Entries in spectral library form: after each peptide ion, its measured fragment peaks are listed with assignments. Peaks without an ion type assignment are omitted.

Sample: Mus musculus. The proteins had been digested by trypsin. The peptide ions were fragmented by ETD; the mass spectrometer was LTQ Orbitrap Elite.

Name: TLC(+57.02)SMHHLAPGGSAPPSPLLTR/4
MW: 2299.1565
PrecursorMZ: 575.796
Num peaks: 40
159.100 55 z1
232.164 12 c2
260.148 13 z2
373.230 19 z3
392.196 41 c3
486.316 11 z4
499.242 13 c8++
583.283 10 c10++
599.383 11 y5
610.265 16 c5
611.793 32 c11++
640.306 65 c12++
652.859 29 z14++
670.395 22 z6
683.821 100 c13++
709.400 26 z15++
747.326 52 c6
777.928 49 z16++
778.428 53 z16++ M+1
783.470 8 y7
816.392 27 c16++
846.457 21 z17++
880.526 9 y8
884.385 35 c7
935.544 88 z9
955.494 27 z19++
955.991 41 z19++ M+1
964.974 12 c19++
965.469 17 c19++ M+1
997.467 32 c8
1021.516 12 c20++
1022.571 63 z10
1072.040 46 c21++
1079.600 22 z11
1095.613 7 y11
1279.612 7 c12
1304.698 11 z14
1366.625 7 c13
1418.794 12 z15+H
1910.977 7 z19+H
Probability correct: 99%

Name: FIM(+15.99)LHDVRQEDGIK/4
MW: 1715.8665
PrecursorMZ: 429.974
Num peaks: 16
131.094 74 z1
301.201 28 z3
415.216 36 z7++
416.226 79 z4
522.264 37 z9++
523.286 76 c8++
545.271 61 z5
587.309 56 c9++
647.340 30 z11++
651.835 100 c10++
673.329 76 z6
675.369 47 c5
709.351 65 c11++
737.846 27 c12++
794.403 71 c13++
829.433 42 z7
Probability correct: 99%